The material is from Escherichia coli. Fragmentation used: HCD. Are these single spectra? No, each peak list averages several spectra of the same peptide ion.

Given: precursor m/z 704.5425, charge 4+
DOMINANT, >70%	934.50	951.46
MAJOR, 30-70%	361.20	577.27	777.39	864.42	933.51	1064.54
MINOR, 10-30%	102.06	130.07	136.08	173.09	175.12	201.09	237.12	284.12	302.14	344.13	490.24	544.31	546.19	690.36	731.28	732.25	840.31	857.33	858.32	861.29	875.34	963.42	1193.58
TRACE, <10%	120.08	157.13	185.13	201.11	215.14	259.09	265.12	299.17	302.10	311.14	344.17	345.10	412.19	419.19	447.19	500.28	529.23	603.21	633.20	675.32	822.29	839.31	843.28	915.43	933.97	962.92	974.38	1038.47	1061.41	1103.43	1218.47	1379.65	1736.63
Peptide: LADNDSDGSPM[+15.9949]DSDGEELSSSISEWR
Estimated probability: 0.98
Modified residues: oxidation on M11
Elemental formula: C112H171N31O52S
Source protein: Protein HemX (hemX, P09127)
Stretches of unproven order: L1-A2, D3-D5, S6-D7, G8-S9, P10-D14, G15-E16
Explained peaks: 175.12 y1 | 361.20 y2 | 490.24 y3 | 577.27 y4 | 690.36 y5 | 777.39 y6 | 864.42 y7 | 951.46 y8 | 1064.54 y9 | 1193.58 y10 | 1379.65 y12 | 185.13 b2 | 529.23 b5 | 731.28 b7 | 875.34 b9 | 344.17 y2-NH3 | 857.33 b9-H2O | 858.32 b9-NH3 | 157.13 a2 | 259.09 int(EE) | 302.10 int(DGE) | 345.10 int(DND) | 102.06 imm(E)